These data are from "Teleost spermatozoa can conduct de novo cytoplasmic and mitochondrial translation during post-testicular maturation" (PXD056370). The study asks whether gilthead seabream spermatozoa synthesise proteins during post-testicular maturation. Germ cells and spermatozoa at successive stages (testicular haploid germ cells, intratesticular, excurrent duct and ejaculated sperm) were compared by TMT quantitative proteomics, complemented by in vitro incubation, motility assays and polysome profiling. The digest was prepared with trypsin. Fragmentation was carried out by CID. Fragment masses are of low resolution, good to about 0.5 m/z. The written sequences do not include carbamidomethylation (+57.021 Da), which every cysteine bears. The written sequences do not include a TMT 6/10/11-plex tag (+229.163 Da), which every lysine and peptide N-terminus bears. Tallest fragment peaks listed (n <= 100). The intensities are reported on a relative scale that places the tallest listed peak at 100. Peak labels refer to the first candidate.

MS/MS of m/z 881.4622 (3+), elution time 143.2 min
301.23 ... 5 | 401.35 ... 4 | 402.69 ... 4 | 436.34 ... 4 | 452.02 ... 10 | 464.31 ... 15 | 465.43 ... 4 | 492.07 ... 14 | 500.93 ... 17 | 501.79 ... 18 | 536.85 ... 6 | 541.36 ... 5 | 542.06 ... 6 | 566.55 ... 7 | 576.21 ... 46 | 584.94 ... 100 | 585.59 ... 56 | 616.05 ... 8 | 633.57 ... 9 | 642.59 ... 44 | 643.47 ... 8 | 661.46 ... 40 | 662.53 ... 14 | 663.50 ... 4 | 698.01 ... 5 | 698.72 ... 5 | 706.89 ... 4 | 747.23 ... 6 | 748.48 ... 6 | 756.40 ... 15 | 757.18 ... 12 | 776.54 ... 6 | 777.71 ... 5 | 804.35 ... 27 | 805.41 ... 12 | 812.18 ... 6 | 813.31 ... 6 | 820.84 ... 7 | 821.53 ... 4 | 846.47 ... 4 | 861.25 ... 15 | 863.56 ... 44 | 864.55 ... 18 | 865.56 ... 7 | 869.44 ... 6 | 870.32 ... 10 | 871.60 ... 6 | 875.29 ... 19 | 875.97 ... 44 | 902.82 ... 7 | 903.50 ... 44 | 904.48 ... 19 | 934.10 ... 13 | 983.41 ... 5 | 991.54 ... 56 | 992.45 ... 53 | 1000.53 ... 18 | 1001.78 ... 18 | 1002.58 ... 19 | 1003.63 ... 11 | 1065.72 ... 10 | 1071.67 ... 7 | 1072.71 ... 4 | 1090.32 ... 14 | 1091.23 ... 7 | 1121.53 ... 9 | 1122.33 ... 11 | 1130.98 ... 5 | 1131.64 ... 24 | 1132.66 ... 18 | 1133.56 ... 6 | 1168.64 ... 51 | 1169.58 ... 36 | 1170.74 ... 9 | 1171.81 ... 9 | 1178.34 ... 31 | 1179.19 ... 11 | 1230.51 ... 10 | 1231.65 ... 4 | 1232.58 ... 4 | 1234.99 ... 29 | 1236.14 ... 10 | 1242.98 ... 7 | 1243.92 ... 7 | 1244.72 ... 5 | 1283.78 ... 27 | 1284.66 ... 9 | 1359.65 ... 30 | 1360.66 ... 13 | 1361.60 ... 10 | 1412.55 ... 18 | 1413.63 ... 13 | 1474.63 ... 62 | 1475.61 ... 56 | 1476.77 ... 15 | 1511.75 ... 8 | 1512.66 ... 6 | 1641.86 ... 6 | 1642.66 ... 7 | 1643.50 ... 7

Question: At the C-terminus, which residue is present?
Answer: R, that is, arginine.

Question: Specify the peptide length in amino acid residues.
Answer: 21 residues in total.

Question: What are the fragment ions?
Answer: 301.23 = b1, 401.35 = y3, 436.34 = a2, 464.31 = b2, 465.43 = b2 isotope, 500.93 = y8 2+, 501.79 = b7 2+, 584.94 = y10 2+, 616.05 = b9 2+, 633.57 = y11-H2O 2+, 642.59 = y11 2+, 661.46 = y5, 662.53 = y5 isotope, 698.01 = y12-H2O 2+, 706.89 = y12 2+, 756.40 = y13 2+, 776.54 = y6, 804.35 = b5, 805.41 = b5 isotope, 820.84 = y14 2+, 846.47 = y7-NH3, 863.56 = y7, 864.55 = y7 isotope, 870.32 = y15 2+, 903.50 = b6, 904.48 = b6 isotope, 934.10 = b15 2+, 991.54 = b16 2+, 1000.53 = y8, 1002.58 = b7, 1003.63 = b7 isotope, 1071.67 = y9, 1072.71 = y9 isotope, 1090.32 = y19 2+, 1121.53 = b18 2+, 1131.64 = b8, 1132.66 = b8 isotope, 1168.64 = y10, 1169.58 = y10 isotope, 1178.34 = b19 2+, 1234.99 = b20 2+, 1283.78 = y11, 1284.66 = y11 isotope, 1359.65 = b10, 1360.66 = b10 isotope, 1474.63 = b11, 1475.61 = b11 isotope, 1511.75 = y13, 1512.66 = y13 isotope

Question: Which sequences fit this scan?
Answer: AYPWGVVEVEDPAHSDFLLLR
Confidence in the match: 99%